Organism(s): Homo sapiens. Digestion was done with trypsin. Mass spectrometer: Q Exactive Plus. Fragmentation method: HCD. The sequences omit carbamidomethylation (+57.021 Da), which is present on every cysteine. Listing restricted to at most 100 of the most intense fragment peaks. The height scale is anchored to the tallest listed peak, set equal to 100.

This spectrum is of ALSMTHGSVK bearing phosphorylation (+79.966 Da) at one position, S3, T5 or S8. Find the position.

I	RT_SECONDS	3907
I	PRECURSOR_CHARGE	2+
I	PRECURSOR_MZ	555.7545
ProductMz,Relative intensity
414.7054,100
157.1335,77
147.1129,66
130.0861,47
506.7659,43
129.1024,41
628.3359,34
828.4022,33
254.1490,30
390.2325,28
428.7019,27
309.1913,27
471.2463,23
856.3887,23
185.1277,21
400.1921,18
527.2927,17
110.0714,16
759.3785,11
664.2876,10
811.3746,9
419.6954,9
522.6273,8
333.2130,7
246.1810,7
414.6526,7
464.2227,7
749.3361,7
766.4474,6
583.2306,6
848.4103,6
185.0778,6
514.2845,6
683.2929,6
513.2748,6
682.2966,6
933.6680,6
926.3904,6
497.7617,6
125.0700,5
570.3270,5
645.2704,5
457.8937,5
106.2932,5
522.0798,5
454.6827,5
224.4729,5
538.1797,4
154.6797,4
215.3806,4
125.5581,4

Checked against y6 at 628.3359 and y7 at 759.3785: S3 fits, no fit for T5. The modification must be on S3, not on S8, to fit y4 at 390.2325, y5 at 527.2927 and y6 at 628.3359. Assigned site S3: ALS[Phospho]MTHGSVK.

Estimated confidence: high, 99%
Marked peaks: 110.07 = imm H, 129.10 = y1-H2O, 130.09 = y1-NH3, 147.11 = y1, 157.13 = a2, 185.13 = b2, 246.18 = y2, 254.15 = b3-H3PO4, 333.21 = y3, 390.23 = y4, 414.71 = y8-H3PO4++, 454.68 = y8-H2O++, 471.25 = y9-H3PO4++, 506.77 = precursor-H3PO4++, 527.29 = y5, 628.34 = y6, 759.38 = y7, 828.40 = y8-H3PO4, 926.39 = y8